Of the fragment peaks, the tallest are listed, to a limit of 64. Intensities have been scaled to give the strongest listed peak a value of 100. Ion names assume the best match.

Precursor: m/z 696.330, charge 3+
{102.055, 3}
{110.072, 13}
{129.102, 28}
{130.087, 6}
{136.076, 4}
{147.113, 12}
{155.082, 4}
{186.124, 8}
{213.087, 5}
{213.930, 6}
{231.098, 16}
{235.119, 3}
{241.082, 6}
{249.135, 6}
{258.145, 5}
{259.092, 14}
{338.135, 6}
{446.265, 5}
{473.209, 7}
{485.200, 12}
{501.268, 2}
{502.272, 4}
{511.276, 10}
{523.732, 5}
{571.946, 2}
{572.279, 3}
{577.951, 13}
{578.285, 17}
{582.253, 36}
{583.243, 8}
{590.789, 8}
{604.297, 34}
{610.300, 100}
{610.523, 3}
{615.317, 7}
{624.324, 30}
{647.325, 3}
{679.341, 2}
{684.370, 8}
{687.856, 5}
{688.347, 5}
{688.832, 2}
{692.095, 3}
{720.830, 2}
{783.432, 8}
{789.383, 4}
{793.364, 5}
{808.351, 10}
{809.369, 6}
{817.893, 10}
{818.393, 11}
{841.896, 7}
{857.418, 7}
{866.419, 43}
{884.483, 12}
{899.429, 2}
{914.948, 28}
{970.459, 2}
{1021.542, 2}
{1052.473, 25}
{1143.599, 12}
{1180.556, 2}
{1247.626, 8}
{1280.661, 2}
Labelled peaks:
* 147.113 = y1 +K
* 446.265 = y4 +GLE
* 684.370 = y6 +TH
* 783.432 = y7 +V
* 884.483 = y8 +T
* 1021.542 = y9 +H
* 511.276 = y9++
* 1247.626 = y11 +PE
* 624.324 = y11++
* 789.383 = y14++ +SQD
* 817.893 = y15++ +G
* 866.419 = y16++ +P
* 577.951 = y16+++
* 914.948 = y17++ +P
* 610.300 = y17+++
* 259.092 = b2 +EE
* 129.102 = y1-H2O
* 130.087 = y1-NH3
* 258.145 = y2-H2O
* 502.272 = y9-H2O++
* 615.317 = y11-H2O++
* 809.369 = y15-NH3++
* 857.418 = y16-H2O++
* 970.459 = y18-H2O++
* 241.082 = b2-H2O
* 338.135 = b3-H2O
* 102.055 = a1
* 231.098 = a2
* 155.082 = int. PG
* 213.087 = int. DP
* 485.200 = int. PGSQD
* 582.253 = int. PPGSQD
* 110.072 = Imm-H
* 578.285 = y16+++ iso1
* 818.393 = y15++ iso1
Peptide: EEPPGSQDPEHTVTHGLEK 0.99
Modified residues: none | Theoretical neutral mass: 2085.9603 Da | Explained intensity: 73% | Backbone bonds with an ion: 11 of 18 | From protein: NudC domain-containing protein 3 (Nudcd3, Q8R1N4) | Location: 132-150 | Taxon: Mus musculus | Precursor neutral mass: 2085.968 Da | Order not shown by the fragments: S6-D8, P9-E10, T14-H15, G16-E18

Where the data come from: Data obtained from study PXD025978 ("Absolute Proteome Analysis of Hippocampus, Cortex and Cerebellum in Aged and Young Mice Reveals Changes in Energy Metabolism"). Sample: Mus musculus. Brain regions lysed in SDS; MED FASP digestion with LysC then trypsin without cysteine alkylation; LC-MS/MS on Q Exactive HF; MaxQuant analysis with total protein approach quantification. Experimental condition: strain: C57BL/10J; extract: SDS lysate, MED FASP LysC and trypsin digest. The peptides come from proteins digested with trypsin. How were the spectra acquired? On Q Exactive HF, using HCD.